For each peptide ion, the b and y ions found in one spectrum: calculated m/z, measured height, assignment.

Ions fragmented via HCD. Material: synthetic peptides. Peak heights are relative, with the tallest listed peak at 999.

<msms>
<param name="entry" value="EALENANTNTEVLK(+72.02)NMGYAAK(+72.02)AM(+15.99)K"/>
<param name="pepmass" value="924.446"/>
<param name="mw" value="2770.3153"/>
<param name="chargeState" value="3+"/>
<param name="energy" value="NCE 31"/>
<ions>
<ion mz="147.113" intensity="683" ion="y1"/>
<ion mz="294.148" intensity="539" ion="y2"/>
<ion mz="314.171" intensity="233" ion="b3"/>
<ion mz="354.191" intensity="25" ion="y6^2"/>
<ion mz="365.185" intensity="700" ion="y3"/>
<ion mz="443.214" intensity="246" ion="b4"/>
<ion mz="557.257" intensity="97" ion="b5"/>
<ion mz="565.301" intensity="408" ion="y4"/>
<ion mz="628.294" intensity="248" ion="b6"/>
<ion mz="636.339" intensity="513" ion="y5"/>
<ion mz="686.834" intensity="45" ion="y11^2"/>
<ion mz="707.376" intensity="679" ion="y6"/>
<ion mz="742.337" intensity="142" ion="b7"/>
<ion mz="792.910" intensity="41" ion="y13^2"/>
<ion mz="800.397" intensity="87" ion="b14^2"/>
<ion mz="843.384" intensity="161" ion="b8"/>
<ion mz="870.439" intensity="439" ion="y7"/>
<ion mz="922.938" intensity="85" ion="b16^2"/>
<ion mz="927.460" intensity="999" ion="y8"/>
<ion mz="957.427" intensity="83" ion="b9"/>
<ion mz="964.976" intensity="23" ion="y16^2"/>
<ion mz="1015.500" intensity="131" ion="y17^2"/>
<ion mz="1058.501" intensity="525" ion="y9"/>
<ion mz="1104.018" intensity="20" ion="b20^2"/>
<ion mz="1172.544" intensity="813" ion="y10"/>
<ion mz="1187.517" intensity="131" ion="b11"/>
<ion mz="1286.586" intensity="215" ion="b12"/>
<ion mz="1321.644" intensity="23" ion="y23^2"/>
<ion mz="1372.660" intensity="267" ion="y11"/>
<ion mz="1399.670" intensity="83" ion="b13"/>
<ion mz="1485.744" intensity="174" ion="y12"/>
<ion mz="1713.829" intensity="21" ion="b15"/>
</ions>
</msms>

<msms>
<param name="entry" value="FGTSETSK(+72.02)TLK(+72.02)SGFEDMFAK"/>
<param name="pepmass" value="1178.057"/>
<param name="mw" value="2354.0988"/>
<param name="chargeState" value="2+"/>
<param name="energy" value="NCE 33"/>
<ions>
<ion mz="147.113" intensity="587" ion="y1"/>
<ion mz="218.150" intensity="343" ion="y2"/>
<ion mz="306.145" intensity="336" ion="b3"/>
<ion mz="365.218" intensity="581" ion="y3"/>
<ion mz="496.259" intensity="446" ion="y4"/>
<ion mz="740.328" intensity="324" ion="y6"/>
<ion mz="944.418" intensity="416" ion="y8"/>
<ion mz="1031.450" intensity="999" ion="y9"/>
<ion mz="1231.566" intensity="937" ion="y10"/>
<ion mz="1344.650" intensity="467" ion="y11"/>
<ion mz="1445.698" intensity="496" ion="y12"/>
</ions>
</msms>

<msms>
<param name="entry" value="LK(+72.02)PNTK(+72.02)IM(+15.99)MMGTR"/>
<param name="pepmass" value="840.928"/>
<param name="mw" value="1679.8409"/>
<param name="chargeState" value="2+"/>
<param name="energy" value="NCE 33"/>
<ions>
<ion mz="175.119" intensity="999" ion="y1"/>
<ion mz="314.207" intensity="346" ion="b2"/>
<ion mz="333.188" intensity="117" ion="y3"/>
<ion mz="464.229" intensity="98" ion="y4"/>
<ion mz="595.269" intensity="93" ion="y5"/>
<ion mz="684.328" intensity="307" ion="y11^2"/>
<ion mz="742.304" intensity="231" ion="y6"/>
<ion mz="855.389" intensity="138" ion="y7"/>
<ion mz="1156.552" intensity="240" ion="y9"/>
<ion mz="1270.595" intensity="116" ion="y10"/>
<ion mz="1367.648" intensity="791" ion="y11"/>
</ions>
</msms>

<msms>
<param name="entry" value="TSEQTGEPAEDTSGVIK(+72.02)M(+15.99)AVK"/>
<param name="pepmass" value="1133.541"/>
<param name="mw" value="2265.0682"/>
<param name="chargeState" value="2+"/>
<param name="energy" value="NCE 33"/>
<ions>
<ion mz="147.113" intensity="239" ion="y1"/>
<ion mz="189.087" intensity="200" ion="b2"/>
<ion mz="446.188" intensity="402" ion="b4"/>
<ion mz="464.254" intensity="248" ion="y4"/>
<ion mz="664.370" intensity="437" ion="y5"/>
<ion mz="777.454" intensity="368" ion="y6"/>
<ion mz="1236.650" intensity="281" ion="y11"/>
<ion mz="1533.783" intensity="999" ion="y14"/>
</ions>
</msms>

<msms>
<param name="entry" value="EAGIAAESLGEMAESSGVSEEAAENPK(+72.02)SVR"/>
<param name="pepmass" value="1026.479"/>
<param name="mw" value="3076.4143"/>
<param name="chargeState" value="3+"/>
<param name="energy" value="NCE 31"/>
<ions>
<ion mz="175.119" intensity="875" ion="y1"/>
<ion mz="201.087" intensity="705" ion="b2"/>
<ion mz="258.108" intensity="279" ion="b3"/>
<ion mz="329.698" intensity="340" ion="y5^2"/>
<ion mz="361.219" intensity="462" ion="y3"/>
<ion mz="371.193" intensity="470" ion="b4"/>
<ion mz="451.241" intensity="109" ion="y7^2"/>
<ion mz="513.267" intensity="171" ion="b6"/>
<ion mz="561.336" intensity="91" ion="y4"/>
<ion mz="642.309" intensity="597" ion="b7"/>
<ion mz="651.320" intensity="84" ion="y11^2"/>
<ion mz="658.388" intensity="965" ion="y5"/>
<ion mz="729.341" intensity="32" ion="b8"/>
<ion mz="772.431" intensity="790" ion="y6"/>
<ion mz="772.881" intensity="130" ion="y14^2"/>
<ion mz="899.447" intensity="493" ion="b10"/>
<ion mz="901.474" intensity="763" ion="y7"/>
<ion mz="972.511" intensity="999" ion="y8"/>
<ion mz="1028.490" intensity="183" ion="b11"/>
<ion mz="1043.548" intensity="769" ion="y9"/>
<ion mz="1172.591" intensity="215" ion="y10"/>
<ion mz="1175.047" intensity="26" ion="y22^2"/>
<ion mz="1230.567" intensity="81" ion="b13"/>
<ion mz="1301.633" intensity="212" ion="y11"/>
<ion mz="1388.665" intensity="278" ion="y12"/>
<ion mz="1544.755" intensity="174" ion="y14"/>
<ion mz="1689.764" intensity="48" ion="b18"/>
<ion mz="1905.838" intensity="160" ion="b20"/>
</ions>
</msms>

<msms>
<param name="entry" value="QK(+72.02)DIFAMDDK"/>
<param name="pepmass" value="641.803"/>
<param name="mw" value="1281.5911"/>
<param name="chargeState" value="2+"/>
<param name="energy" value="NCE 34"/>
<ions>
<ion mz="147.113" intensity="449" ion="y1"/>
<ion mz="262.140" intensity="999" ion="y2"/>
<ion mz="329.182" intensity="181" ion="b2"/>
<ion mz="377.167" intensity="648" ion="y3"/>
<ion mz="444.209" intensity="118" ion="b3"/>
<ion mz="508.207" intensity="599" ion="y4"/>
<ion mz="557.293" intensity="73" ion="b4"/>
<ion mz="577.774" intensity="70" ion="y9^2"/>
<ion mz="579.244" intensity="738" ion="y5"/>
<ion mz="726.313" intensity="969" ion="y6"/>
<ion mz="839.397" intensity="272" ion="y7"/>
<ion mz="954.424" intensity="732" ion="y8"/>
<ion mz="1154.540" intensity="96" ion="y9"/>
</ions>
</msms>